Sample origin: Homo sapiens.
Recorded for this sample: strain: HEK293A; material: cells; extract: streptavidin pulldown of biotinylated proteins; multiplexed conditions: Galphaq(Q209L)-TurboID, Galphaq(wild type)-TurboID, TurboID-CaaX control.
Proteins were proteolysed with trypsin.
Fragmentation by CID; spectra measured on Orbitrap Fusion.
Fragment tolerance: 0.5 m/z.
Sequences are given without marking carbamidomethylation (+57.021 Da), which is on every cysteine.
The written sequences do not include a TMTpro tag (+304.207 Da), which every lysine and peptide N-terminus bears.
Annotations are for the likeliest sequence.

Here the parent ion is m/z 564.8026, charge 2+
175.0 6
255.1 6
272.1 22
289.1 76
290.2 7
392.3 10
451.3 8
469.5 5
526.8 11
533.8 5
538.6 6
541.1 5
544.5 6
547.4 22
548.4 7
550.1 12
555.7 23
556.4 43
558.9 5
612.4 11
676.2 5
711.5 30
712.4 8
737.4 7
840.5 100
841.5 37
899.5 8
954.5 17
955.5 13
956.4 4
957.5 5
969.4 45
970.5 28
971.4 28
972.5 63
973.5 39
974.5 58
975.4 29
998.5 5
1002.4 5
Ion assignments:
mz,ion
175.0,y1
289.1,y2
737.4,y6
392.3,b1
612.4,b3
711.5,b4
840.5,b5
954.5,b6
272.1,y2-17
555.7,parent-18^2+
712.4,b4 13C
841.5,b5 13C
Assignment: SYGVENR
Confidence in the match: high, 98%
Precursor error: +0.9 ppm; Intensity explained: 42%; Cleavages seen: 5 of 6; Species: Homo sapiens; Measured neutral mass: 1127.591 Da